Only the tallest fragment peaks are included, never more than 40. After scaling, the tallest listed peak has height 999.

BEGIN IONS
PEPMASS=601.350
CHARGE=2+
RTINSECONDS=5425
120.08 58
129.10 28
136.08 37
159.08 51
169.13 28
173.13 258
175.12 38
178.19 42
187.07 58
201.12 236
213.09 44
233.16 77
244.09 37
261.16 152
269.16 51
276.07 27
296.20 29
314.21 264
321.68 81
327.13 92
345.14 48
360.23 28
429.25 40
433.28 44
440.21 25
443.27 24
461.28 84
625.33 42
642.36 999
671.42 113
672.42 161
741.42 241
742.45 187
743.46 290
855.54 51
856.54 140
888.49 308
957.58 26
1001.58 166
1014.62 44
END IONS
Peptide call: none found
Measured neutral mass: 1200.685 Da

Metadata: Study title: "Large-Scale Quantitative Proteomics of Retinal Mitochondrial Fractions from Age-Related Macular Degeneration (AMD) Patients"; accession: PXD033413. Organism of origin: Homo sapiens. Conditions of this sample: material: retinal pigment epithelium, organelle-enriched fraction; clinical group: no AMD (Minnesota Grading System stage 1). Peptides were generated by digestion with trypsin. Instrument = Orbitrap Fusion Lumos.